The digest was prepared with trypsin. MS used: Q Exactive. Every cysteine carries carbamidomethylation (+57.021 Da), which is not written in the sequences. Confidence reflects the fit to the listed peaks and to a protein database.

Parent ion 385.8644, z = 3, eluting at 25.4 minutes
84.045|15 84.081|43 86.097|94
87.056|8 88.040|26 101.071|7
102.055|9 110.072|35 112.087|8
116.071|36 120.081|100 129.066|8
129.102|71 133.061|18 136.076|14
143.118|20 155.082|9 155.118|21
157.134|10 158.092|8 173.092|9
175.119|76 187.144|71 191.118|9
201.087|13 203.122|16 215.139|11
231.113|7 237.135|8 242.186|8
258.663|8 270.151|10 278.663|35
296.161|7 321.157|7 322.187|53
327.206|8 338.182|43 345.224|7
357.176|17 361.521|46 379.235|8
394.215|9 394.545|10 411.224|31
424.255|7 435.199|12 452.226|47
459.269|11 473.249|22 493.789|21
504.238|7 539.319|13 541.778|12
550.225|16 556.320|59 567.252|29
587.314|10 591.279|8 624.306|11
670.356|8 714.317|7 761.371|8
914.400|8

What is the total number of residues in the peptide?
9 residues in total.

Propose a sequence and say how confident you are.
LKAEFDNYR - confident

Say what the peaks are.
175.12  y1
338.18  y2
452.23  y3
567.25  y4
714.32  y5
914.40  y7
242.19  b2
158.09  y1-NH3
321.16  y2-NH3
435.20  y3-NH3
550.23  y4-NH3
424.26  b4-H2O
84.05  Imm-E-H2O
84.08  Imm-K-NH3
86.10  Imm-L/I
87.06  Imm-N
88.04  Imm-D
102.06  Imm-E
112.09  Imm-R-NH3
120.08  Imm-F
136.08  Imm-Y

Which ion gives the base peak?
The ion observed at m/z 120.081 is Imm-F. It represents the immonium ion of phenylalanine.

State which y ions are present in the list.
y1, y2, y3, y4, y5 and y7.